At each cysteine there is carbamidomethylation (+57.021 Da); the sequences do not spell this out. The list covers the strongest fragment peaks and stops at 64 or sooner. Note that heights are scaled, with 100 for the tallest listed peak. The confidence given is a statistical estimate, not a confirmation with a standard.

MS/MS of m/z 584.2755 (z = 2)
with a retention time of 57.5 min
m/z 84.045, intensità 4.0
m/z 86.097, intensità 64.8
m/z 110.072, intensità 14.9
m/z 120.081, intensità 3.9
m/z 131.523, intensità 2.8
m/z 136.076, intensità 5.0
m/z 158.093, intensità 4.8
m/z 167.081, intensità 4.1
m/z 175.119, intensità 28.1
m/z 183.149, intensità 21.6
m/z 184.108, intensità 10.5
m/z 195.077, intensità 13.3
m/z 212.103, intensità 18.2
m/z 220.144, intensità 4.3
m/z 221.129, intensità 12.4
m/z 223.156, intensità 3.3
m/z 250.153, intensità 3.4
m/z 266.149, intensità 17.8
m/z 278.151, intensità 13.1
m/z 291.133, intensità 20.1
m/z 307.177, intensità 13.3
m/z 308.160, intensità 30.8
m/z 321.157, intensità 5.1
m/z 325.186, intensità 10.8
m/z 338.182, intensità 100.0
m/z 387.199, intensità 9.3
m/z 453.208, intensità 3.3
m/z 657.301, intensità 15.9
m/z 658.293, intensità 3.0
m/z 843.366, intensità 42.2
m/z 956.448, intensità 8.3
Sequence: NPLGEGFDYR, 0.99
Modified residues: none; Theoretical neutral mass: 1166.5356 Da; Cleavages seen: 6 of 9; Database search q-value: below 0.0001; Precursor neutral mass: 1166.536 Da
Fragment annotation:
- 84.045: E-H2O immonium
- 86.097: L/I immonium
- 120.081: F immonium
- 136.076: Y immonium
- 158.093: y1-NH3
- 175.119: y1
- 184.108: a2
- 195.077: b2-NH3
- 212.103: b2
- 307.177: b3-H2O
- 308.160: b3-NH3
- 321.157: y2-NH3
- 325.186: b3
- 338.182: y2
- 453.208: y3
- 657.301: y5
- 843.366: y7
- 956.448: y8

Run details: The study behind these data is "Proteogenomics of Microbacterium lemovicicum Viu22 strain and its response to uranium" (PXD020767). Biological source: Microbacterium sp. LEw-1055. Proteins separated by SDS-PAGE, bands sliced and digested with trypsin; peptides analysed by nanoLC-MS/MS on a Q Exactive HF with a 180-min gradient. Recorded for this sample: strain: Viu22. Digested with trypsin. The instrument was Q Exactive HF.